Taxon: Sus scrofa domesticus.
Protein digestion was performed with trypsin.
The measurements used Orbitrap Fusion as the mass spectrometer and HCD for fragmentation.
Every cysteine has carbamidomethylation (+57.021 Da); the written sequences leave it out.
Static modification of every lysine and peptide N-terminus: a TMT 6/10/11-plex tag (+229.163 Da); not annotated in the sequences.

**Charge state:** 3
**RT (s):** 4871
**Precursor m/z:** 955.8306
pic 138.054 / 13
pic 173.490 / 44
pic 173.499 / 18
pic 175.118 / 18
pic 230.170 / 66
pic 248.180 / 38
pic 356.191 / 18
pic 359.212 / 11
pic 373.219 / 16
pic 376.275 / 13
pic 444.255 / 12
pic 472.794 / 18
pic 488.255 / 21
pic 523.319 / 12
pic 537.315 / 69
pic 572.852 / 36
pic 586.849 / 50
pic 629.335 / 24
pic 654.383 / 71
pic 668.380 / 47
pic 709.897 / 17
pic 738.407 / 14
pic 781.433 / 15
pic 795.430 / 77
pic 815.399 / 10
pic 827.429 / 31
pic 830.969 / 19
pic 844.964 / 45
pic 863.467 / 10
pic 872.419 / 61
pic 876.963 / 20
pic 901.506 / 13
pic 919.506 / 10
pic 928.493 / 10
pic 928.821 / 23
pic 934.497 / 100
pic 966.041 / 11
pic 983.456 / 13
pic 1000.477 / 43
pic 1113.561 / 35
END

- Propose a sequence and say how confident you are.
  EEVKEVYM[Oxidation]GNVLQGGEGQAPTR, 99%

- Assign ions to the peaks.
  175.118	y_1
373.219	y_3
444.255	y_4
629.335	y_6
815.399	y_8
872.419	y_9
1000.477	y_10
1113.561	y_11
359.212	b_1
488.255	b_2
472.794	b_4^2+
537.315	b_5^2+
586.849	b_6^2+
668.380	b_7^2+
827.429	b_10^2+
876.963	b_11^2+
356.191	y_3-NH3
983.456	y_10-NH3
934.497	prec-CH4SO^3+
230.170	whole tag

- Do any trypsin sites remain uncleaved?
  Yes, 1; the enzyme did not cut after K4.

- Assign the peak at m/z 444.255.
  The signal at m/z 444.255 corresponds to y_4, namely the last 4 residues (APTR), charge 1+.

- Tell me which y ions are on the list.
  y1, y3, y4, y6, y8, y9, y10 and y11.

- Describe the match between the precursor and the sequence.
  Error in ppm: -1.5 (calculated m/z 955.8321).